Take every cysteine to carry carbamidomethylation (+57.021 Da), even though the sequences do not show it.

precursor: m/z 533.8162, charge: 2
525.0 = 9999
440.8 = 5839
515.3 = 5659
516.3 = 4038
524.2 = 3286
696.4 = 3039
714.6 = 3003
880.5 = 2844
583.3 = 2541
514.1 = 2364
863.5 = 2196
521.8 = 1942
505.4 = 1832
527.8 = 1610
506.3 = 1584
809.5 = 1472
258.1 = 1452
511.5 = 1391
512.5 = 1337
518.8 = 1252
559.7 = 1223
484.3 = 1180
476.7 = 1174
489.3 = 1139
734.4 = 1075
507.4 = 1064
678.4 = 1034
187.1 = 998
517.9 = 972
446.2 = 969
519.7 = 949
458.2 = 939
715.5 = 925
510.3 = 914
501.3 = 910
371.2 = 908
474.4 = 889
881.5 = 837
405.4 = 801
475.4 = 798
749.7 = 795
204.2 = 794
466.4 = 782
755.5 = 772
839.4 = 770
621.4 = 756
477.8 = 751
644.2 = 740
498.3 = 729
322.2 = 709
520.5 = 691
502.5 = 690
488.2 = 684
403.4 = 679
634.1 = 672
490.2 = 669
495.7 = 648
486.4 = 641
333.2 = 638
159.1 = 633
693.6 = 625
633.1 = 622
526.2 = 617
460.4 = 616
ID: SVALLHLEGK
Confidence: firm
Molecular formula: C48H83N13O14
Matched intensity: 43%
Backbone bonds with an ion: 7 of 9
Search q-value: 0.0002
Precursor neutral mass: 1065.618 Da
Specificity: one end was not made by the enzyme
Fragment ions: 159.1 a2, 187.1 b2, 204.2 y2, 258.1 b3, 333.2 y3, 371.2 b4, 405.4 y7^2+, 440.8 y8^2+, 446.2 y4, 466.4 b5-H2O, 484.3 b5, 525.0 prec-H2O^2+, 583.3 y5, 621.4 b6, 678.4 y6-H2O, 696.4 y6, 734.4 b7, 809.5 y7, 863.5 b8, 880.5 y8, 881.5 y8 isotope

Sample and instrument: The sample: run type: standard; material: synthetic tryptic peptide pool. Which instrument and fragmentation? Orbitrap Fusion ETD and CID. MS2 resolution: low (0.5 m/z tolerance). Origin: chemical peptide synthesis.